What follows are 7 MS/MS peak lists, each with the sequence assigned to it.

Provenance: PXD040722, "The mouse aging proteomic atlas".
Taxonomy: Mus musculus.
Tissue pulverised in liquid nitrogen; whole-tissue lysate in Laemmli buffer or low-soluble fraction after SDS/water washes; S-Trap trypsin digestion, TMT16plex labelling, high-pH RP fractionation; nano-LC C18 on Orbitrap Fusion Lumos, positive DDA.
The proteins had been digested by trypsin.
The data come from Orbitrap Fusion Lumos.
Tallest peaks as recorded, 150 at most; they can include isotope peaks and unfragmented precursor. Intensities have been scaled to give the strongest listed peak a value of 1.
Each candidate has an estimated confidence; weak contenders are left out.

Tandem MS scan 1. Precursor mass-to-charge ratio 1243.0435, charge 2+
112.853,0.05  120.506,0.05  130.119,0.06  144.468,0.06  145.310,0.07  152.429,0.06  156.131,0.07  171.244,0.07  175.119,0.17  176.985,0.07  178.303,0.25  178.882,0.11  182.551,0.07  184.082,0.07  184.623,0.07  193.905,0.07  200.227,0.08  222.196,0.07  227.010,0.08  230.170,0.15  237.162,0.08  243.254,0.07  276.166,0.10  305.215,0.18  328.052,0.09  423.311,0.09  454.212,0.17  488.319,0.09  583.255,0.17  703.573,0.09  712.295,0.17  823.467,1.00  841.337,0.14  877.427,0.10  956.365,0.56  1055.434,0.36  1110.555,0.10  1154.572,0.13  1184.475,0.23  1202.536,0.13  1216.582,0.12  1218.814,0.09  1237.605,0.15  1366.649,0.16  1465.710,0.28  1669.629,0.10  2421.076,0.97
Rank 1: [+304.2071]-C[+45.9877]EEEDVEM[+15.9949]SEDAYTVLTR (very likely)
Ion assignments:
175.119,y1
276.166,y2
305.215,whole tag
454.212,b1
488.319,y4
583.255,b2
712.295,b3
823.467,y7
841.337,b4
956.365,b5
1055.434,b6
1154.572,y10
1184.475,b7
1237.605,y11-CH4SO
1366.649,y12-CH4SO
1465.710,y13-CH4SO

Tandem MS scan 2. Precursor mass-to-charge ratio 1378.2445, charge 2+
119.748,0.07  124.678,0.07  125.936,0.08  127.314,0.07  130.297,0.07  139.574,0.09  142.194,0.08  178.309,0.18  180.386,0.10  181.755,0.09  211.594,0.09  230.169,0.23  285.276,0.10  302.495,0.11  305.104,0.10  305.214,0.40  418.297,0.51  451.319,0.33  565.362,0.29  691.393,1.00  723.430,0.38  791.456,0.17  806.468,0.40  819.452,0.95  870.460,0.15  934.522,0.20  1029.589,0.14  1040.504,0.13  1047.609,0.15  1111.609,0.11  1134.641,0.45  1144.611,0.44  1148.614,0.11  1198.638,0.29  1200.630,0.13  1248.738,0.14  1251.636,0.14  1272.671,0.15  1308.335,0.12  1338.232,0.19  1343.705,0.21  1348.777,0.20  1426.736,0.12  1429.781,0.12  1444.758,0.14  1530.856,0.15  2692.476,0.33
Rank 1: (+304.21)-LGTDQPLDQATISLQM(+15.99)GTNK(+304.21) (near certain)
Ion assignments:
305.214,whole tag
418.297,b1
451.319,y1
565.362,y2
691.393,b4
723.430,y4
791.456,a5
806.468,y5-CH4SO
819.452,b5
870.460,y5
934.522,y6-CH4SO
1029.589,b7
1047.609,y7-CH4SO
1111.609,y7
1134.641,y8-CH4SO
1144.611,b8
1198.638,y8
1272.671,b9
1343.705,b10
1348.777,y10-CH4SO
1426.736,b11-H2O
1444.758,b11

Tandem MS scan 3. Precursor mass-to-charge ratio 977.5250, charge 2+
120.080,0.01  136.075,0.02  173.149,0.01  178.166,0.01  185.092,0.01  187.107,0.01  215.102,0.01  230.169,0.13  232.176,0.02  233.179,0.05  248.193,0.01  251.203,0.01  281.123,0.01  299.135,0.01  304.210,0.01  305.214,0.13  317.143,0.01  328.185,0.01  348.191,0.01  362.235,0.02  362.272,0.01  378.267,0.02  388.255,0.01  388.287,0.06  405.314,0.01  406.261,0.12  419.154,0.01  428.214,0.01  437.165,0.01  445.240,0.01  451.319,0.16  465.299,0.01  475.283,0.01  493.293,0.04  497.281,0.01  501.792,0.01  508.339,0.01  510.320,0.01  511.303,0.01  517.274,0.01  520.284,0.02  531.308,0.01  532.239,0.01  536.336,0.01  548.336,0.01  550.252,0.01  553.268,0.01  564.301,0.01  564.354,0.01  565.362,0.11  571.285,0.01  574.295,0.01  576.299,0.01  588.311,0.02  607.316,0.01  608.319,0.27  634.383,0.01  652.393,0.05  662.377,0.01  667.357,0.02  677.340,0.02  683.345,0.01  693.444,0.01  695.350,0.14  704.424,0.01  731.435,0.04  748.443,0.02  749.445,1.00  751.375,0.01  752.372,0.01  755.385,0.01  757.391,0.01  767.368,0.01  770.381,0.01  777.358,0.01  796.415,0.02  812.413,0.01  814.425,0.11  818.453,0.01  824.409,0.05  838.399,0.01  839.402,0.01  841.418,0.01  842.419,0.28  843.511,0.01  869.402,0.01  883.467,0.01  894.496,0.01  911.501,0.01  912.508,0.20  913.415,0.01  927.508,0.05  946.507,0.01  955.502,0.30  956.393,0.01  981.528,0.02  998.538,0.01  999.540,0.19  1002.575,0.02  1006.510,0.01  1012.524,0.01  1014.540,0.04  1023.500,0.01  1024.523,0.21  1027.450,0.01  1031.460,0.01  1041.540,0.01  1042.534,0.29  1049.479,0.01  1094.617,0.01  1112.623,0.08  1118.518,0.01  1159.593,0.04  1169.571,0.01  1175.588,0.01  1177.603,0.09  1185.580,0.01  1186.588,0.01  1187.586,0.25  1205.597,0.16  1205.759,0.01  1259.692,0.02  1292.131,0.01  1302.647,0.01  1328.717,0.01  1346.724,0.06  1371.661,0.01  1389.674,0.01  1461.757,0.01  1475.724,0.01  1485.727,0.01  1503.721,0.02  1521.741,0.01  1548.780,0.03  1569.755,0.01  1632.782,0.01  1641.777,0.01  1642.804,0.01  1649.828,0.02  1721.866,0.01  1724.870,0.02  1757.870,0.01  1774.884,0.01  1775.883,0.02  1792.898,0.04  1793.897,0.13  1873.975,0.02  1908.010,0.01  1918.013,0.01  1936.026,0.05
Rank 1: (+304.21)-TSDSFLSYPSNK(+304.21) (near certain)
Ion assignments:
120.080,Imm-F
136.075,Imm-Y
185.092,internal-PS
281.123,internal-PSN-H2O
299.135,internal-PSN
305.214,whole tag
348.191,internal-SFL
378.267,a1
406.261,b1
437.165,internal-SDSF
451.319,y1
465.299,a2
475.283,b2-H2O
493.293,b2
548.336,y2-NH3
565.362,y2
608.319,b3
634.383,y3-H2O
652.393,y3
667.357,a4
677.340,b4-H2O
695.350,b4
731.435,y4-H2O
749.445,y4
814.425,a5
824.409,b5-H2O
842.419,b5
894.496,y5-H2O
912.508,y5
927.508,a6
955.502,b6
981.528,y6-H2O
999.540,y6
1014.540,a7
1024.523,b7-H2O
1042.534,b7
1094.617,y7-H2O
1112.623,y7
1177.603,a8
1187.586,b8-H2O
1205.597,b8
1259.692,y8
1302.647,b9
1328.717,y9-H2O
1346.724,y9
1371.661,b10-H2O
1389.674,b10
1461.757,y10
1475.724,a11
1503.721,b11
1548.780,y11

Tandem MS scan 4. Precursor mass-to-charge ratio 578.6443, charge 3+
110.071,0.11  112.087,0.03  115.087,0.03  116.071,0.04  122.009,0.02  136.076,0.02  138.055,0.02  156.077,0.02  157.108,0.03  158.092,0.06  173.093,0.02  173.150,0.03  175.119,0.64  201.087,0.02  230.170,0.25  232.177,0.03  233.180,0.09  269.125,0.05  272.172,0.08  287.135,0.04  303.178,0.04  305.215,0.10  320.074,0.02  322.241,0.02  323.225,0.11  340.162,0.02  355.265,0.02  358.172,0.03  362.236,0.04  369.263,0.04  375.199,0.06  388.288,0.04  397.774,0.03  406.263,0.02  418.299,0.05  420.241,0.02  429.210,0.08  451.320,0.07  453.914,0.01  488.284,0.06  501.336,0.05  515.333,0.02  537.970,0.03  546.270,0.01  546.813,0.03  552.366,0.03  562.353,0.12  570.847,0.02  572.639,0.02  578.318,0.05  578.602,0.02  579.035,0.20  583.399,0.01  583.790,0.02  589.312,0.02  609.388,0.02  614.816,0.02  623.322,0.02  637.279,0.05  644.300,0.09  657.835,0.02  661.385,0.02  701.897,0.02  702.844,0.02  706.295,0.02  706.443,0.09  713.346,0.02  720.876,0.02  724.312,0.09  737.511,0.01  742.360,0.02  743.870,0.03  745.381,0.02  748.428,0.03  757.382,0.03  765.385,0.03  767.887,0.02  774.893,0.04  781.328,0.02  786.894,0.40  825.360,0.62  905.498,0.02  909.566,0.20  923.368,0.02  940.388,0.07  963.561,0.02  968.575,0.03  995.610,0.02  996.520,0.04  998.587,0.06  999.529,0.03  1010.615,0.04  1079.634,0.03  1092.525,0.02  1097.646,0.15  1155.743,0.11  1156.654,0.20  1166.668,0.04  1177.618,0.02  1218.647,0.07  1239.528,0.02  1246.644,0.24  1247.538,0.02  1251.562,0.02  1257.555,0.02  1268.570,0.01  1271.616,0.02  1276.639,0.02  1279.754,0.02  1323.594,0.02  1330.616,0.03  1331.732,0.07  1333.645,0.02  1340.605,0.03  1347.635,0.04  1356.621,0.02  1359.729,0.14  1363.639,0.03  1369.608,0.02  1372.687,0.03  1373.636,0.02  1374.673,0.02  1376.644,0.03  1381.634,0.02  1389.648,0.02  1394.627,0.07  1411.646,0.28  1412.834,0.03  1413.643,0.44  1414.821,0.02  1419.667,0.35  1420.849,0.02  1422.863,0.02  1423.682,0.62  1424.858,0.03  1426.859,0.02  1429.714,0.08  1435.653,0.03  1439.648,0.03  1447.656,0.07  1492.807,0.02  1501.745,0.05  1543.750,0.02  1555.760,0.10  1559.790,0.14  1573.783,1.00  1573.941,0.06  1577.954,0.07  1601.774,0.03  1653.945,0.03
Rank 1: [+304.2071]-GK[+304.2071]DTSC[+45.9877]LAER (very likely)
Ion assignments:
112.087,Imm-R-NH3
157.108,y1-H2O
158.092,y1-NH3
175.119,y1
287.135,y2-NH3
305.215,whole tag
358.172,y3-NH3
362.236,b1
375.199,y3
397.774,b2++
488.284,y4
572.639,parent-H2O+++
614.816,b6-H2O++
637.279,y5
706.295,y6-H2O
724.312,y6
825.360,y7
909.566,b3
923.368,y8-NH3
940.388,y8
1010.615,b4
1079.634,b5-H2O
1097.646,b5
1218.647,a6
1246.644,b6
1331.732,a7
1359.729,b7
1372.687,y9

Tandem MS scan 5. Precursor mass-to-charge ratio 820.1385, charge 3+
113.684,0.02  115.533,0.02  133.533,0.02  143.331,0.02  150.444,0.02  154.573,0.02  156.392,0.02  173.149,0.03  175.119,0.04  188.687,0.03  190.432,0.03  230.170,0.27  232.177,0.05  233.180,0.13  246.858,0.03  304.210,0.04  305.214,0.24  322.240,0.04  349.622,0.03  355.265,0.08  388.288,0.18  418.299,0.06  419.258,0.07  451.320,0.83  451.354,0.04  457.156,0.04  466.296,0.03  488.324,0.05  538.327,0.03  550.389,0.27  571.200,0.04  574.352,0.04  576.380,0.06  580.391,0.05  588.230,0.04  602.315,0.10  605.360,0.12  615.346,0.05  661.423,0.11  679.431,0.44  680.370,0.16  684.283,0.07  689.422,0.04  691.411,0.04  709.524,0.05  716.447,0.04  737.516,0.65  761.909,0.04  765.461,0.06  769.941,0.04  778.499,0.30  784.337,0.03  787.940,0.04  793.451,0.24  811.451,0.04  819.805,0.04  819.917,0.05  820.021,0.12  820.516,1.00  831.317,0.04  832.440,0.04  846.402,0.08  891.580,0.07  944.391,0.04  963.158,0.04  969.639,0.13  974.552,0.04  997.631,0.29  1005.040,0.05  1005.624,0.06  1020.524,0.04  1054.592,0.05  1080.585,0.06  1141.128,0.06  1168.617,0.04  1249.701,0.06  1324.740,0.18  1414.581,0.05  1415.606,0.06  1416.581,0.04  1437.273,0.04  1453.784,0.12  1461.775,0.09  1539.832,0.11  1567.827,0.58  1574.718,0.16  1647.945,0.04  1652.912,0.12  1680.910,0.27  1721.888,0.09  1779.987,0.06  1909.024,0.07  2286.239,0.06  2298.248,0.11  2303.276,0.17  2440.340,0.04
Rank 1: (+304.21)-K(+304.21)PYPDDENLVEVK(+304.21) (near certain)
Ion assignments:
305.214,whole tag
451.320,y1
457.156,internal-PDDE
550.389,y2
571.200,internal-PDDEN
588.230,internal-PYPDD
605.360,b5++
661.423,y3-H2O
679.431,y3
684.283,internal-PDDENL
709.524,a1
737.516,b1
778.499,y4
832.440,b9-NH3++
891.580,y5
969.639,a3
997.631,b3
1005.624,y6
1249.701,y8
1324.740,b6
1453.784,b7
1461.775,y10
1539.832,a8
1567.827,b8
1652.912,a9
1680.910,b9
1721.888,y12
1779.987,b10
1909.024,b11

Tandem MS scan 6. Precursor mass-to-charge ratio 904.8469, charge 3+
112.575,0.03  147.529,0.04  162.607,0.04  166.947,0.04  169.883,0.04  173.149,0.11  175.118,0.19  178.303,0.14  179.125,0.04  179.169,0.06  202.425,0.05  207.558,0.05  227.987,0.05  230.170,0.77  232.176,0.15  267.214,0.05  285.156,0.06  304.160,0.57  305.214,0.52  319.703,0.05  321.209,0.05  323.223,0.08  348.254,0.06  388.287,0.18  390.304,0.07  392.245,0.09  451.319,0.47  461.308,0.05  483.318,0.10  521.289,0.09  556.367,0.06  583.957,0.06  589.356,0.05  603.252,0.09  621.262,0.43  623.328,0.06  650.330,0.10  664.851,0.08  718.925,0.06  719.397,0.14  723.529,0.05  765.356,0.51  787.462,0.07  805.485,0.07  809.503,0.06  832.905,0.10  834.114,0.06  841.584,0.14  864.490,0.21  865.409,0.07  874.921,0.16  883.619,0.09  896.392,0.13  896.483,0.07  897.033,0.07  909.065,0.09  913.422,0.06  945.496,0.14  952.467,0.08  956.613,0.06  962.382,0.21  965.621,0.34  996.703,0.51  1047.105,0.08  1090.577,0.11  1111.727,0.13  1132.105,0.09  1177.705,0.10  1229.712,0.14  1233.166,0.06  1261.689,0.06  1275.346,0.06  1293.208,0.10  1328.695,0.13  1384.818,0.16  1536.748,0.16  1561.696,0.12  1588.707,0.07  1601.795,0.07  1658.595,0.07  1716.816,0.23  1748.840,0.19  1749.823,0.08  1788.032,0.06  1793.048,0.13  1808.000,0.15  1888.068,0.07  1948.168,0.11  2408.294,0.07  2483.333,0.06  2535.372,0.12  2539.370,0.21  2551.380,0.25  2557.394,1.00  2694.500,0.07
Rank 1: (+304.21)-SEEDMK(+304.21)GSEDLK(+304.21)K(+304.21) (near certain)
Ion assignments:
305.214,whole tag
392.245,b1
451.319,y1
521.289,b2
556.367,y4++
650.330,b3
664.851,b6++
765.356,b4
883.619,y2
896.392,b5
909.065,y8++
996.703,y3
1111.727,y4
1328.695,b6
1384.818,y7
1601.795,b9
1716.816,b10
1948.168,y9

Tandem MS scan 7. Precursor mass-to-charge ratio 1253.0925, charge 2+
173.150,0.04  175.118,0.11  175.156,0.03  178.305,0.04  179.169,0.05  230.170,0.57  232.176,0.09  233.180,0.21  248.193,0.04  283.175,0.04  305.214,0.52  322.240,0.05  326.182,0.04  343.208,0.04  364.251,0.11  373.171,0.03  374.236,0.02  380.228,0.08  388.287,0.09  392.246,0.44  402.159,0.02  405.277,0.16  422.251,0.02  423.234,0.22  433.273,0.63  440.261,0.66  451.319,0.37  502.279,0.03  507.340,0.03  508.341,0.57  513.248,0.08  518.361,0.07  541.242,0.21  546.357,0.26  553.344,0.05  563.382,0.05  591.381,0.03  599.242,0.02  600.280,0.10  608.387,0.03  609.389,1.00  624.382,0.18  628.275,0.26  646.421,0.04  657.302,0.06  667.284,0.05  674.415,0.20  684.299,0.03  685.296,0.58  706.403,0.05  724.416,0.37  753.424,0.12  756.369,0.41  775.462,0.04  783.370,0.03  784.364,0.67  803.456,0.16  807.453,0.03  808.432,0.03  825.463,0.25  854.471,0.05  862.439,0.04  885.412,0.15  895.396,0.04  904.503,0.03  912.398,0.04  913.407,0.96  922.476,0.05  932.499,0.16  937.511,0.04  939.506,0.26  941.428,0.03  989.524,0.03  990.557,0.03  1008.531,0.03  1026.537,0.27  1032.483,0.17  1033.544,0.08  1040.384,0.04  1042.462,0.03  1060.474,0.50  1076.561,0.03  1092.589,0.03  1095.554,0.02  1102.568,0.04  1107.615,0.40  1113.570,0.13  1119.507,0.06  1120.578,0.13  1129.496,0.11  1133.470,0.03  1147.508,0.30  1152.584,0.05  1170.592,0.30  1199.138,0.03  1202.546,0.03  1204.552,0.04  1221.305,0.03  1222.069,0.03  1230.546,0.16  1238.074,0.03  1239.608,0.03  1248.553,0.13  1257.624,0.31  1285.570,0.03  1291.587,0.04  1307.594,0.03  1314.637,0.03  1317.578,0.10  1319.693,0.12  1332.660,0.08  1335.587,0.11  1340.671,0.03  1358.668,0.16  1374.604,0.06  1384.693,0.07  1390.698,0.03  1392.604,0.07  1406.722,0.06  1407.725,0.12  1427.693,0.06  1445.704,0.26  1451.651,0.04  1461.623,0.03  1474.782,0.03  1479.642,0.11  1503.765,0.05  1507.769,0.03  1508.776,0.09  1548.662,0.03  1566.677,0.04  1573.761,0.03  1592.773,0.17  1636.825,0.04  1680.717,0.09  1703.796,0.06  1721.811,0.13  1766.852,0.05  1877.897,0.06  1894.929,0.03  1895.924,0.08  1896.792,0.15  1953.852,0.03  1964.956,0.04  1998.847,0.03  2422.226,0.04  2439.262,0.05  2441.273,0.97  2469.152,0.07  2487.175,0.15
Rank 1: [+304.2071]-SC[+45.9877]SGVEFSTSGSSNTDTGK[+304.2071] (very likely)
Ion assignments:
305.214,whole tag
364.251,a1
373.171,internal-SGVE
392.246,b1
451.319,y1
508.341,y2
513.248,a2
541.242,b2
591.381,y3-H2O
600.280,a3
609.389,y3
628.275,b3
657.302,a4
667.284,b4-H2O
685.296,b4
706.403,y4-H2O
724.416,y4
756.369,a5
784.364,b5
807.453,y5-H2O
808.432,y5-NH3
825.463,y5
885.412,a6
895.396,b6-H2O
913.407,b6
922.476,y6-NH3
939.506,y6
1008.531,y7-H2O
1026.537,y7
1032.483,a7
1042.462,b7-H2O
1060.474,b7
1095.554,y8-H2O
1113.570,y8
1119.507,a8
1129.496,b8-H2O
1147.508,b8
1152.584,y9-H2O
1170.592,y9
1230.546,b9-H2O
1239.608,y10-H2O
1248.553,b9
1257.624,y10
1307.594,a10
1317.578,b10-H2O
1335.587,b10
1340.671,y11-H2O
1358.668,y11
1374.604,b11-H2O
1392.604,b11
1427.693,y12-H2O
1445.704,y12
1451.651,a12
1461.623,b12-H2O
1479.642,b12
1548.662,b13-H2O
1566.677,b13
1592.773,y13
1680.717,b14
1703.796,y14-H2O
1721.811,y14
1877.897,y16
1896.792,b16